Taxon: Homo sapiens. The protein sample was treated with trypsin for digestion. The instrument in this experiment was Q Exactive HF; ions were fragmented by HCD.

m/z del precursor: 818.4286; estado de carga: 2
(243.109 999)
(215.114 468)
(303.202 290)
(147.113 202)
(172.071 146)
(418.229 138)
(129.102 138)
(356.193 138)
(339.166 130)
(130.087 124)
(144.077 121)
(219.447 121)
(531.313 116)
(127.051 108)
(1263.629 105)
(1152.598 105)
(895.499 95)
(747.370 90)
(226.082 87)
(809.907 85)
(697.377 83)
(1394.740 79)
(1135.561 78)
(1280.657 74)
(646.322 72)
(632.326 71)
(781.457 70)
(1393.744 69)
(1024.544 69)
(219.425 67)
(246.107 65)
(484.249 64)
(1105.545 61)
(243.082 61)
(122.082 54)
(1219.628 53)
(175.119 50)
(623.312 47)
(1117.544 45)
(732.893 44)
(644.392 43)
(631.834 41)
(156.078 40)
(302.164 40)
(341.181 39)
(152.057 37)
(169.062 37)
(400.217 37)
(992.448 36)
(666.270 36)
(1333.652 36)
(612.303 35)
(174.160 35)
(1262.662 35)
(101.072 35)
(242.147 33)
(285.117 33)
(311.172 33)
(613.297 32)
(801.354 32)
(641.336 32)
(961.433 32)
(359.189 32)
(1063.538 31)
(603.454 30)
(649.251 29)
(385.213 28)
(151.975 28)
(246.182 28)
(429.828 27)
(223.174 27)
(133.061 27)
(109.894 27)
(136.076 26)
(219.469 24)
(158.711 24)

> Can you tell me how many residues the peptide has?
Number of residues: 14.

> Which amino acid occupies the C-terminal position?
Lysine, symbol K.

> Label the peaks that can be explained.
147.113 -> y1 | 246.182 -> y2 | 303.202 -> y3 | 418.229 -> y4 | 531.313 -> y5 | 644.392 -> y6 | 781.457 -> y7 | 895.499 -> y8 | 1024.544 -> y9 | 1152.598 -> y10 | 1280.657 -> y11 | 1393.744 -> y12 | 697.377 -> y12^2+ | 732.893 -> y13^2+ | 172.071 -> b1 | 243.109 -> b2 | 356.193 -> b3 | 484.249 -> b4 | 992.448 -> b8 | 1105.545 -> b9 | 1333.652 -> b11 | 129.102 -> y1-H2O | 130.087 -> y1-NH3 | 400.217 -> y4-H2O | 1263.629 -> y11-NH3 | 631.834 -> y11-H2O^2+ | 632.326 -> y11-NH3^2+ | 226.082 -> b2-NH3 | 339.166 -> b3-NH3 | 144.077 -> a1 | 215.114 -> a2 | 809.907 -> precursor-NH3^2+ | 101.072 -> Imm-Q | 1394.740 -> y12 isotope

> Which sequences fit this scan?
(+57.02)-NALQQENHIIDGVK
Confidence in the match: probable